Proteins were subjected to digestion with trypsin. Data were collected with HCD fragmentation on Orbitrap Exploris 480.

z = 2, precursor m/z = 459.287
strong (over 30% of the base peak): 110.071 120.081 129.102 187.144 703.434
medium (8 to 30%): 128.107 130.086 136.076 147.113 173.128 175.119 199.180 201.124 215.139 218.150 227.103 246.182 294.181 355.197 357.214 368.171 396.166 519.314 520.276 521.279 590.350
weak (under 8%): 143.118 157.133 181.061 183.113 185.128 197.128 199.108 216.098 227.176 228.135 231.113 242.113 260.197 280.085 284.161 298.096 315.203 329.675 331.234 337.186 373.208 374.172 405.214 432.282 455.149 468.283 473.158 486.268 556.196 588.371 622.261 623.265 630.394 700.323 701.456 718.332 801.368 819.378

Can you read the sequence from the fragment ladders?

The precursor ion (m/z 459.287, charge 2+) has a neutral mass of 916.559 Da.

y series from the C-terminal end, starting value H2O + H+ (19.018):
y1 147.113: +128.095 = K
y2 218.150: +71.037 = A
y3 331.234: +113.084 = L/I
y4 432.282: +101.048 = T
y5 519.314: +87.032 = S
y6 590.350: +71.036 = A
y7 703.434: +113.084 = L/I
End of the y ladder to MH+: 214.13 = a gap consistent with L/I + T

Partial sequence: (214.13 Da)LASTLAK. L stands for leucine or isoleucine, which have the same mass.

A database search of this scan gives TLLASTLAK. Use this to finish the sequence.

TL accounts for the 214.13 gap (calc. 214.132).
The peptide's calculated mass is 916.559 Da.

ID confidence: very strong
Annotated peaks: 129.102 y1-H2O+, 130.086 y1-NH3+, 147.113 y1+, 187.144 a2+, 197.128 b2-H2O+, 201.124 y2-NH3+, 215.139 b2+, 218.150 y2+, 331.234 y3+, 373.208 internal LAST, 432.282 y4+, 468.283 b5-H2O+, 519.314 y5+, 590.350 y6+, 703.434 y7+